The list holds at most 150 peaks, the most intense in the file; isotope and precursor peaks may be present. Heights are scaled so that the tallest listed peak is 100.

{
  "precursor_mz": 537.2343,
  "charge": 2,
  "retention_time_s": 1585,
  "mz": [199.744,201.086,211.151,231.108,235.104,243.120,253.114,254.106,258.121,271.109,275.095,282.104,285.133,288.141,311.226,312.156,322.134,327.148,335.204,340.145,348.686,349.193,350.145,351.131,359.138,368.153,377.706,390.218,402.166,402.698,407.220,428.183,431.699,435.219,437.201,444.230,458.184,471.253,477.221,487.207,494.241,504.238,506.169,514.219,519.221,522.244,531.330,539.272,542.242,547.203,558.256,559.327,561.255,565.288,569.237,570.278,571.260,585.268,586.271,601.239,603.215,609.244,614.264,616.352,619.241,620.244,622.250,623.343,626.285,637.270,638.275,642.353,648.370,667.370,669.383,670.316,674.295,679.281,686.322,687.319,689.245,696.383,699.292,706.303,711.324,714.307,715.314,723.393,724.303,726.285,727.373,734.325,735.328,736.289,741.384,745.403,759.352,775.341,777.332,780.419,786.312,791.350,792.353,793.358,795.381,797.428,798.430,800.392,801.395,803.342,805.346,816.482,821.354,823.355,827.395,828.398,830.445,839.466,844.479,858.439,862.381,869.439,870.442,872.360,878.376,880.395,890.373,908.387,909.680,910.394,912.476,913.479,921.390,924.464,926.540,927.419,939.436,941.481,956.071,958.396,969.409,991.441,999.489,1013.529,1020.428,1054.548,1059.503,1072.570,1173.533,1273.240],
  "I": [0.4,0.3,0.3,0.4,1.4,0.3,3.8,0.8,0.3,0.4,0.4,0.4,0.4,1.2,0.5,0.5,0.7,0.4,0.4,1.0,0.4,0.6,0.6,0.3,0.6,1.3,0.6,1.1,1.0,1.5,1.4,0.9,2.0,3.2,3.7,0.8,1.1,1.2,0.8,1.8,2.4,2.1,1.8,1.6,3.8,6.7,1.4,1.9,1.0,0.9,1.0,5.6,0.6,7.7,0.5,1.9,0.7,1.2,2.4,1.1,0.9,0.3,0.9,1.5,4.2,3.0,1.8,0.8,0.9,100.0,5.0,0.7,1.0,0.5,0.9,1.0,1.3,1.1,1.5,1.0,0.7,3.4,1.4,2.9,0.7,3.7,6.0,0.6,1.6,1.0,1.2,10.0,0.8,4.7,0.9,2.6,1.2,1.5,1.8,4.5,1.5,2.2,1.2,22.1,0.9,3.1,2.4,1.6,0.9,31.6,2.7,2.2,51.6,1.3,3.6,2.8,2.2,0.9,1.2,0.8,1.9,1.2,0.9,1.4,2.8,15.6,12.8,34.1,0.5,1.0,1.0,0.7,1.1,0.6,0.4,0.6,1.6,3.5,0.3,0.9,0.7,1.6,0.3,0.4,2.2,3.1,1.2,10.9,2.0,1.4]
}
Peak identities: 253.114 y2, 340.145 y3, 437.201 y4, 786.312 y7, 288.141 b2, 435.219 b3, 522.244 b4, 637.270 b5, 734.325 b6, 821.354 b7, 908.387 b8, 235.104 y2-H2O, 322.134 y3-H2O, 504.238 b4-H2O, 619.241 b5-H2O, 803.342 b7-H2O, 402.166 b7-H2O²⁺, 890.373 b8-H2O, 407.220 a3, 793.358 a7, 880.395 a8, 620.244 b5-H2O+i, 638.275 b5+i, 735.328 b6+i
Putative peptide: RMFSDPSSF (confident, 99%)
Mods: none | Molecular formula: C47H68N12O15S | Calculated monoisotopic mass: 1072.4648 Da | Share of listed intensity explained: 63% | Backbone bonds with an ion: 7 of 8 | Protein match: Zinc finger protein 668 (ZNF668, Q96K58) | Protein's organism: Homo sapiens | Residues whose order the peaks leave open: R1-M2

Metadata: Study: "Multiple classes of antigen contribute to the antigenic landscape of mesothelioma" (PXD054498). This sample is of Homo sapiens origin. Experimental condition: material: pleural effusion cells; clinical group: epithelioid malignant pleural mesothelioma; extract: HLA class I peptides (W6/32 immunoprecipitation). These peptides were analyzed without prior protease digestion. Acquired on Bruker Daltonics timsTOF series.